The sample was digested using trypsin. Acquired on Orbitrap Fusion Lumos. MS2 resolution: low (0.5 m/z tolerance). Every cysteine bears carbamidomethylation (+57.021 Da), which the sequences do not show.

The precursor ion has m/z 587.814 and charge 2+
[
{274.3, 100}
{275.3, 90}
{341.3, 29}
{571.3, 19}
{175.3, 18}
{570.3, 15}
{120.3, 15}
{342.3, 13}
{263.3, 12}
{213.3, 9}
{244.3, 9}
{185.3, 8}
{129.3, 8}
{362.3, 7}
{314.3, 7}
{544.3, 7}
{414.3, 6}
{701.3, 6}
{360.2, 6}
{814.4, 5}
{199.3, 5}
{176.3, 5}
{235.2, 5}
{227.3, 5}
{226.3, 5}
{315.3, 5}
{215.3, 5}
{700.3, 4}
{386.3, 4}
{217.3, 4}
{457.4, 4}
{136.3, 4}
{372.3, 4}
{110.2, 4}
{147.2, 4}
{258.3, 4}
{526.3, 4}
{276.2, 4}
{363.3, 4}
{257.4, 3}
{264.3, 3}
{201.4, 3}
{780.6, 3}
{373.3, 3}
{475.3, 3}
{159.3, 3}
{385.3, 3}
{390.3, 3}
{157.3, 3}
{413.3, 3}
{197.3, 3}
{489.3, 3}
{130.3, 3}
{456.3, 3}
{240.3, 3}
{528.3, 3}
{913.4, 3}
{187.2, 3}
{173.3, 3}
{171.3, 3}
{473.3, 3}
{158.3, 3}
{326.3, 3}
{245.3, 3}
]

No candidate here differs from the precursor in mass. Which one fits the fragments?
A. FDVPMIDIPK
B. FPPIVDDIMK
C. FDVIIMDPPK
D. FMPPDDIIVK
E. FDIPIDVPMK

The answer is C.

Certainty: confident, 99%
What each peak is:
- 341.3: y(3)
- 570.3: b(5)-H2O or y(5)-NH3
- 263.3: b(2)
- 244.3: y(2)
- 129.3: y(1)-H2O
- 362.3: b(3)
- 235.2: a(2)
- 227.3: y(2)-NH3
- 226.3: y(2)-H2O
- 457.4: b(4)-H2O
- 147.2: y(1)
- 475.3: b(4)
- 456.3: y(4)